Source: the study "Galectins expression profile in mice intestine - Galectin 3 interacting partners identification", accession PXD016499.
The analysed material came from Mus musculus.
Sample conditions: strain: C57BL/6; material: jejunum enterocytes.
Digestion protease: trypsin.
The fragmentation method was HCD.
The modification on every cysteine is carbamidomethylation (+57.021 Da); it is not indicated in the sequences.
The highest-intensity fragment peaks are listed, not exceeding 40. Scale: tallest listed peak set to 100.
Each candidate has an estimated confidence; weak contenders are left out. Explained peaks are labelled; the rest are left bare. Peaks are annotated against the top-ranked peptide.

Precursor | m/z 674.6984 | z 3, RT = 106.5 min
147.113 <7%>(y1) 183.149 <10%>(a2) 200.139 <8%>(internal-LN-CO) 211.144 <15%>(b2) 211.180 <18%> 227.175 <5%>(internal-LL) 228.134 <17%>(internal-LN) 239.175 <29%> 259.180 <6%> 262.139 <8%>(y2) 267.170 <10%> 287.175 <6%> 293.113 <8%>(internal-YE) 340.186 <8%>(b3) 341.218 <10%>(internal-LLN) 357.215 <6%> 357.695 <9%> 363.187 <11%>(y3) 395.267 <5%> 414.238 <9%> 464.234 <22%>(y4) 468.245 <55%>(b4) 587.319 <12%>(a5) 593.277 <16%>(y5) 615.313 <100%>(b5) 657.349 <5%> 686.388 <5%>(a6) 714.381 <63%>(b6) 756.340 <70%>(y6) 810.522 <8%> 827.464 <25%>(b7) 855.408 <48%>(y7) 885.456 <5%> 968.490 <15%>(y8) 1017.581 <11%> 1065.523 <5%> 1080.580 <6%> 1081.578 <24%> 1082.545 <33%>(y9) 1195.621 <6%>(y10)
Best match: [Delta:H(2)C(2)]-LAEQFVLLNLVYETTDK (prob. 0.90)
Modifications: an acetaldehyde adduct on the N-terminus; Explained intensity: 78%; Bond coverage: 15 of 16; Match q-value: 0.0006; From protein: Anterior gradient protein 2 homolog (Agr2, O88312); Residues: 100-116; Species: Mus musculus; Stretches of unproven order: L1-A2